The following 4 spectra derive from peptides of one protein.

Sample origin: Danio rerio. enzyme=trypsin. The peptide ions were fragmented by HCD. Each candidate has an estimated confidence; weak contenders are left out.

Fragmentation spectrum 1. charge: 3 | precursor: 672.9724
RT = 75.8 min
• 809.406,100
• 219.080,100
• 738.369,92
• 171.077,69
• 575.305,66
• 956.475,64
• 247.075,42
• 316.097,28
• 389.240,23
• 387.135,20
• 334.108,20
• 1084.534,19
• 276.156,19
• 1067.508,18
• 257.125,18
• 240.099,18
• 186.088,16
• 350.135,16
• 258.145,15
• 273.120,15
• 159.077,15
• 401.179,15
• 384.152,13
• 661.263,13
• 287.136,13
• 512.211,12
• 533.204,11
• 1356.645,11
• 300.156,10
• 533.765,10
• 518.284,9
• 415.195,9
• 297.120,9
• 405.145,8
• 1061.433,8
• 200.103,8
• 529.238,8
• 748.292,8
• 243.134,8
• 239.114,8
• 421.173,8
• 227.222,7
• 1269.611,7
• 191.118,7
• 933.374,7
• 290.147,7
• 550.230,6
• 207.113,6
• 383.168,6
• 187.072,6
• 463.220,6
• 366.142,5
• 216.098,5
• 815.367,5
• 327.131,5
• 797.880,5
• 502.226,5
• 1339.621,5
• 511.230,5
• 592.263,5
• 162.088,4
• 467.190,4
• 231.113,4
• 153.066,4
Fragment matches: 159.077 = int. SA, 186.088 = int. GQ, 187.072 = int. GE, 200.103 = int. AQ, 216.098 = int. QS, 219.080 = a2, 243.134 = int. EL, 247.075 = b2, 257.125 = int. QQ, 258.145 = y2-H2O, 273.120 = int. QSG, 276.156 = y2, 287.136 = int. SAQ, 300.156 = int. GEL, 316.097 = b3-H2O, 334.108 = b3, 350.135 = int. YGE, 387.135 = b4-H2O, 389.240 = y3, 401.179 = int. QQSG, 405.145 = b4, 415.195 = int. SAQQ, 421.173 = int. AYGE, 463.220 = int. YGEL, 518.284 = y4, 533.204 = b5, 533.765 = y9-H2O^2, 575.305 = y5, 661.263 = b6, 738.369 = y6, 748.292 = b7, 797.880 = y14-H2O^2, 809.406 = y7, 933.374 = b9, 956.475 = y8, 1061.433 = b10, 1067.508 = y9-NH3, 1084.534 = y9, 1269.611 = y11, 1339.621 = y12-NH3, 1356.645 = y12
Plausible peptides:
1. DMSAQQSGQQFAYGELEK: 0.99

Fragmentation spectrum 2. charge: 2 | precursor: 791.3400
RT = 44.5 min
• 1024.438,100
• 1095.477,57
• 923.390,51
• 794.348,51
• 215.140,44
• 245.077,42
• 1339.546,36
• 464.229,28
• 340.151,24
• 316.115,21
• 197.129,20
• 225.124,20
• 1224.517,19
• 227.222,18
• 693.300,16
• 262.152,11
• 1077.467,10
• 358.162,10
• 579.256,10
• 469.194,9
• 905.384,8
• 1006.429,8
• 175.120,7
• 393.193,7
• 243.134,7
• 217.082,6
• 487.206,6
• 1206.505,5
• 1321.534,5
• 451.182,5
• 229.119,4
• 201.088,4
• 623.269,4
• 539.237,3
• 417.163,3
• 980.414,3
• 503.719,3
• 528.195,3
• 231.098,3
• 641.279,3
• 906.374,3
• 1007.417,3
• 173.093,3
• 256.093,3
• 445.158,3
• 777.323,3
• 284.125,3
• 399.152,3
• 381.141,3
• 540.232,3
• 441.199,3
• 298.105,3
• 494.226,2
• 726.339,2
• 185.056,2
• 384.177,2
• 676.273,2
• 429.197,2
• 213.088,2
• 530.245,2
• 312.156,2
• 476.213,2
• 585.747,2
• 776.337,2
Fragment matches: 173.093 = int. AT, 175.120 = y1, 201.088 = int. EA, 213.088 = int. TE-H2O, 215.140 = a2, 217.082 = int. DE-CO, 225.124 = b2-H2O, 229.119 = int. LD, 231.098 = int. TE, 243.134 = b2, 245.077 = int. DE, 262.152 = y2, 298.105 = int. DEA-H2O, 316.115 = int. DEA, 340.151 = b3-H2O, 358.162 = b3, 393.193 = y3, 417.163 = int. DEAT, 429.197 = int. LDEA, 464.229 = y4, 469.194 = b4-H2O, 487.206 = b4, 503.719 = y9-H2O^2, 539.237 = y10-H2O^2, 540.232 = b5-H2O, 579.256 = y5, 641.279 = b6-H2O, 676.273 = y6-NH3, 693.300 = y6, 776.337 = y7-H2O, 777.323 = y7-NH3, 794.348 = y7, 905.384 = y8-H2O, 923.390 = y8, 1006.429 = y9-H2O, 1007.417 = y9-NH3, 1024.438 = y9, 1077.467 = y10-H2O, 1095.477 = y10, 1206.505 = y11-H2O, 1224.517 = y11, 1321.534 = y12-H2O, 1339.546 = y12
Plausible peptides:
1. ELDEATETNDAMSR: 0.99

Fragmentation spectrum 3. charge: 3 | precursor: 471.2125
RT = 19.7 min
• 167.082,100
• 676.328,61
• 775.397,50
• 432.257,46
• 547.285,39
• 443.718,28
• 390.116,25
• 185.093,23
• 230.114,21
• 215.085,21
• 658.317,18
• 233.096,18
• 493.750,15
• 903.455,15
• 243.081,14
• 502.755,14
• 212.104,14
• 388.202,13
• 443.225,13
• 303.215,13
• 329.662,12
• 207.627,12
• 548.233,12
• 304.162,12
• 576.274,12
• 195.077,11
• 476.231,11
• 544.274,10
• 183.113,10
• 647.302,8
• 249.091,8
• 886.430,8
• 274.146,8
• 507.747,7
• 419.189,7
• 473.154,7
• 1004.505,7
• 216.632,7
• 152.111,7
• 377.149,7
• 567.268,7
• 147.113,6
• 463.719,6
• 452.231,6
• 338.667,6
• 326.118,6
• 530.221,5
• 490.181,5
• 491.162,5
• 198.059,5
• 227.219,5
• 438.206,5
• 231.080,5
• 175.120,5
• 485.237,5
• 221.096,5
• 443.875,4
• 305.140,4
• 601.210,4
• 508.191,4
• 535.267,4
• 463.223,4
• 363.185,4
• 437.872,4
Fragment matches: 147.113 = y1, 152.111 = y2^2, 207.627 = y3-H2O^2, 212.104 = int. TQ-H2O, 216.632 = y3^2, 221.096 = int. M[+15.9949]T-CO, 230.114 = int. TQ, 231.080 = int. M[+15.9949]T-H2O, 233.096 = a2, 243.081 = b2-H2O, 249.091 = int. M[+15.9949]T, 274.146 = y4^2, 303.215 = y2, 329.662 = y5-H2O^2, 338.667 = y5^2, 377.149 = int. M[+15.9949]TQ, 388.202 = y6^2, 390.116 = b3-H2O, 432.257 = y3, 443.225 = y7-H2O^2, 443.718 = y7-NH3^2, 452.231 = y7^2, 491.162 = b4-H2O, 493.750 = y8-H2O^2, 502.755 = y8^2, 508.191 = int. MM[+15.9949]TQ, 530.221 = int. EDER, 544.274 = y9-CH4SO^2, 547.285 = y4, 567.268 = y9-H2O^2, 576.274 = y9^2, 658.317 = y5-H2O, 676.328 = y5, 775.397 = y6, 886.430 = y7-NH3, 903.455 = y7, 1004.505 = y8
Plausible peptides:
1. EMM[+15.9949]TQVEDERK: 0.99

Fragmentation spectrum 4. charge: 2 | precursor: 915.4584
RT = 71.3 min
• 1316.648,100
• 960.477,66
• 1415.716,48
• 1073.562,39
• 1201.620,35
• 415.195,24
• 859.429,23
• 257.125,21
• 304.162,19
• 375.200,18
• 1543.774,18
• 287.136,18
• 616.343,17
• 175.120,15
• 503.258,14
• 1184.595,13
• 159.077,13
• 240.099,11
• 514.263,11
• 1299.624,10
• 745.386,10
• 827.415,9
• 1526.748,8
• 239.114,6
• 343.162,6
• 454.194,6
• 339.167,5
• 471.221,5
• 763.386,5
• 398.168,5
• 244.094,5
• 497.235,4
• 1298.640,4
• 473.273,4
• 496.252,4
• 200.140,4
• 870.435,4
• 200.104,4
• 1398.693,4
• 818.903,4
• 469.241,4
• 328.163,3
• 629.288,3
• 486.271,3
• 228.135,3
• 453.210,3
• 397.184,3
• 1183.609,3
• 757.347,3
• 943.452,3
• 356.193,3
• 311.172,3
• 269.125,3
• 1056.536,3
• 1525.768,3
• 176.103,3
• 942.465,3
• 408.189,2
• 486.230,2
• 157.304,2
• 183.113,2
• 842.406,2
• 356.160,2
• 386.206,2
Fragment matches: 159.077 = b2, 175.120 = y1, 200.104 = int. AQ, 200.140 = int. QV-CO, 228.135 = int. QV, 244.094 = int. DQ, 257.125 = int. QQ, 269.125 = b3-H2O, 287.136 = b3, 304.162 = y2, 328.163 = int. AQQ, 343.162 = int. QVD, 356.193 = int. QQV, 375.200 = y3, 397.184 = b4-H2O, 398.168 = b4-NH3, 415.195 = b4, 471.221 = int. QQVD, 486.230 = y4-NH3, 486.271 = a5, 496.252 = b5-H2O, 497.235 = b5-NH3, 503.258 = y4, 514.263 = b5, 616.343 = y5, 629.288 = b6, 745.386 = y6, 757.347 = b7, 763.386 = y13-H2O^2, 827.415 = y14-H2O^2, 842.406 = y7-NH3, 859.429 = y7, 870.435 = b8, 942.465 = y8-H2O, 943.452 = y8-NH3, 960.477 = y8, 1056.536 = y9-NH3, 1073.562 = y9, 1183.609 = y10-H2O, 1184.595 = y10-NH3, 1201.620 = y10, 1298.640 = y11-H2O, 1299.624 = y11-NH3, 1316.648 = y11, 1398.693 = y12-NH3, 1415.716 = y12, 1525.768 = y13-H2O, 1526.748 = b14, 1543.774 = y13
Plausible peptides:
1. SAQQVDQLTNELQAER: 0.99

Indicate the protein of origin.
Myosin-11a isoform X1 (myh11a, A0A8M9QFE6).